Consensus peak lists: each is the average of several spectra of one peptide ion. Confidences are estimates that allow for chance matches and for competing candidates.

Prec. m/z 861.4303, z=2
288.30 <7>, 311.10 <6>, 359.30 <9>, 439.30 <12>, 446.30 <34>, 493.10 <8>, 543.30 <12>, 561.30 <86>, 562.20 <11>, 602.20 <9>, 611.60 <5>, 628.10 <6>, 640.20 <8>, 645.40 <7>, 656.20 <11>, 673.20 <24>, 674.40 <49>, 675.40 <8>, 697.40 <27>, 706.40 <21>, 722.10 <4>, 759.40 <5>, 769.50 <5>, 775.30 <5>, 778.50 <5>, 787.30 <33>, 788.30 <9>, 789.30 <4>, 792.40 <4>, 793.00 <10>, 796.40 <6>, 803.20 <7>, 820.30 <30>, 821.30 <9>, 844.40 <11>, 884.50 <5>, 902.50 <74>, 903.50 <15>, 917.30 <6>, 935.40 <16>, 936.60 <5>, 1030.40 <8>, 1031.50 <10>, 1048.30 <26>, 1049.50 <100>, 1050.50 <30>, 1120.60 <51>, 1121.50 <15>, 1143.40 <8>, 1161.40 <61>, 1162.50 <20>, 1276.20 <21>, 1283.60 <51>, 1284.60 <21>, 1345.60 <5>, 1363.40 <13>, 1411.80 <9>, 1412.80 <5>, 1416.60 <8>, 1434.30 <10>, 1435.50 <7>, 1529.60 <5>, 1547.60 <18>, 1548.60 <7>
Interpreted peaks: y(2) +LR = 288.30; y(3) +A = 359.30; y(4) +S = 446.30; y(5) +D = 561.30; y(6) +L = 674.40; y(7) +L = 787.30; y(8) +D = 902.50; y(9) +F = 1049.50; y(10) +A = 1120.60; y(11) +Y = 1283.60; y(12) +Q = 1411.80; y(12) 2+ = 706.40; b(2) +FY = 311.10; b(3) +Q = 439.30; b(4) +Y = 602.20; b(5) +A = 673.20; b(6) +F = 820.30; b(7) +D = 935.40; b(8) +L = 1048.30; b(9) +L = 1161.40; b(11) +DS = 1363.40; b(13) +AL = 1547.60; y(5)-H2O = 543.30; y(7)-H2O = 769.50; y(8)-H2O = 884.50; y(12)-H2O 2+ = 697.40; b(5)-NH3 = 656.20; b(6)-NH3 = 803.20; b(7)-H2O = 917.30; b(8)-H2O = 1030.40; b(9)-H2O = 1143.40; b(11)-H2O = 1345.60; b(12)-H2O = 1416.60; b(13)-H2O = 1529.60; a(5) = 645.40; a(6) = 792.40; y(9)-H2O or b(8)-NH3 = 1031.50; y(5) M+1 = 562.20; y(6) M+1 = 675.40; y(7) M+1 = 788.30; b(6) M+1 = 821.30; y(8) M+1 = 903.50; b(7) M+1 = 936.60; y(9) M+1 = 1050.50; y(10) M+1 = 1121.50; b(9) M+1 = 1162.50; y(11) M+1 = 1284.60; y(12) M+1 = 1412.80; b(13) M+1 = 1548.60
Likeliest peptide: FYQYAFDLLDSALR (0.99)
Modified residues: none
Elemental formula: C82H116N18O23
Theoretical neutral mass: 1720.8461 Da
Share of listed intensity explained: 90%
Residues whose order the peaks leave open: F1-Y2

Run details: Organism(s): Schizosaccharomyces pombe. Fragmentation mode: CID. Fragment masses are of low resolution, good to about 0.5 m/z.